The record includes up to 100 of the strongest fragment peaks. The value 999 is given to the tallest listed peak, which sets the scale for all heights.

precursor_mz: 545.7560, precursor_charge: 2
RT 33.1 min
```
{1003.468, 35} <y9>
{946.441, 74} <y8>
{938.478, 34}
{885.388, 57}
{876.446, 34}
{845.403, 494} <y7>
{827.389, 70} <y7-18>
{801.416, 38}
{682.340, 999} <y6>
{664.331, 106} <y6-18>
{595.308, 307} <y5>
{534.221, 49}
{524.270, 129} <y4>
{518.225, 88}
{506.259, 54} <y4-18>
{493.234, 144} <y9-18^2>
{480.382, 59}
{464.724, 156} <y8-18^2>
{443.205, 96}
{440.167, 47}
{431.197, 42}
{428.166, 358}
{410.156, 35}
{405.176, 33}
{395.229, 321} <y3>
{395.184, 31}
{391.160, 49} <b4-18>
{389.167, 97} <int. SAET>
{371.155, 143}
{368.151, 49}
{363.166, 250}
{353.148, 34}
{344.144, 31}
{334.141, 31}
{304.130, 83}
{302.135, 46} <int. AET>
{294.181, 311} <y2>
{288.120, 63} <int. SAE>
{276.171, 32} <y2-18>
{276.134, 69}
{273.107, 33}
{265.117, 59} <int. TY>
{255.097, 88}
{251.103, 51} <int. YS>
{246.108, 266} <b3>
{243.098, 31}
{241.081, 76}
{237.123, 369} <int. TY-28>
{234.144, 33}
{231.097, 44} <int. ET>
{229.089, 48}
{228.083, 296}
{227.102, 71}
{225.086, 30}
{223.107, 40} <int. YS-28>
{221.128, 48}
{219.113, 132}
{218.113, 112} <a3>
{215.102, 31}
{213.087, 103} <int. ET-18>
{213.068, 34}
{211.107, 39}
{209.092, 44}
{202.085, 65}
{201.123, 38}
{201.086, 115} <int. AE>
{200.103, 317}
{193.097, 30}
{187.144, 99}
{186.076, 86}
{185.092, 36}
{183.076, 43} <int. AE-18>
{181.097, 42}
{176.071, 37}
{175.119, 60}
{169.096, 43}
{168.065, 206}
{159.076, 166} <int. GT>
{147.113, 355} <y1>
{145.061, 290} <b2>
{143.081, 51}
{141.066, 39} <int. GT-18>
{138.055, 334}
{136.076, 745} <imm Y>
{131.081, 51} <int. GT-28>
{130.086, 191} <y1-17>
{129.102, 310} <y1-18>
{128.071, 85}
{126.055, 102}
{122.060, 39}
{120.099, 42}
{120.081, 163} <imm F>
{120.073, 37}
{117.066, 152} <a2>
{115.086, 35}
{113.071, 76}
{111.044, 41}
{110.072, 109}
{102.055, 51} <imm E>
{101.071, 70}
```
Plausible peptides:
#1 SGTYSAETFK [99%]
PTMs: none; Calculated monoisotopic mass: 1089.4979 Da; Matched intensity: 60%; Cleavages seen: 9 of 9; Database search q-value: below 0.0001; Source protein: rRNA biogenesis protein RRP36 (Dmel\CG8461, Q9VFJ1); Observed mass: 1089.497 Da

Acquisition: The analysed material came from Drosophila melanogaster. Digest: trypsin. Data were collected with HCD fragmentation on Q Exactive.